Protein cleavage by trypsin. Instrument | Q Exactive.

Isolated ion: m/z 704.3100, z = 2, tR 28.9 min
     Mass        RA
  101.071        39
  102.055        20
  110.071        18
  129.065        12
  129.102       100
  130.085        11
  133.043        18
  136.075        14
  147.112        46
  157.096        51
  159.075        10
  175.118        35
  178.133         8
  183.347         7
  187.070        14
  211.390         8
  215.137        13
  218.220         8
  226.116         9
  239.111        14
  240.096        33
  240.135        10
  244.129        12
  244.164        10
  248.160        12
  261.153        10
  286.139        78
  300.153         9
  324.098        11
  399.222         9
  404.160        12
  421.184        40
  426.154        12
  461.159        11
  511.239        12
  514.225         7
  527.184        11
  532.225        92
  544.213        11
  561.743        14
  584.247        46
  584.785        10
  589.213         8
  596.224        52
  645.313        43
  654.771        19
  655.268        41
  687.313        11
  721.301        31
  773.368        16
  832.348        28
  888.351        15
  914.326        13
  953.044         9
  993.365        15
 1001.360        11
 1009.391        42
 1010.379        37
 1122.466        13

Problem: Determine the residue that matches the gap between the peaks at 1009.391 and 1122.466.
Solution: The difference is 113.075, which corresponds to leucine or isoleucine (L/I), residue mass 113.084.

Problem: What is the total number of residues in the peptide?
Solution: 11 residues in total.

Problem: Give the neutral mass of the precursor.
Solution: 1406.605 Da; that is (m/z − 1.00728) times 2.

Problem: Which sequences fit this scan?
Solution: VGELC(+57.02)QHYC(+57.02)NK (99%)

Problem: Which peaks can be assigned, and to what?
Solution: 147.112 -> y1, 261.153 -> y2, 421.184 -> y3, 584.247 -> y4, 721.301 -> y5, 1009.391 -> y7, 1122.466 -> y8, 561.743 -> y8(2+), 654.771 -> y10(2+), 157.096 -> b2, 286.139 -> b3, 399.222 -> b4, 687.313 -> b6, 130.085 -> y1-NH3, 244.129 -> y2-NH3, 404.160 -> y3-NH3, 832.348 -> y6-NH3, 129.102 -> a2, 159.075 -> int(GE-CO), 187.070 -> int(GE), 300.153 -> int(GEL), 324.098 -> int(YC(+57.02)), 426.154 -> int(C(+57.02)QH), 461.159 -> int(HYC(+57.02)), 589.213 -> int(C(+57.02)QHY), 101.071 -> immonium Q, 102.055 -> immonium E, 110.071 -> immonium H, 133.043 -> immonium C(cam), 136.075 -> immonium Y

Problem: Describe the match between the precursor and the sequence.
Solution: Since the calculated m/z is 704.3108, the error works out to -1.2 ppm.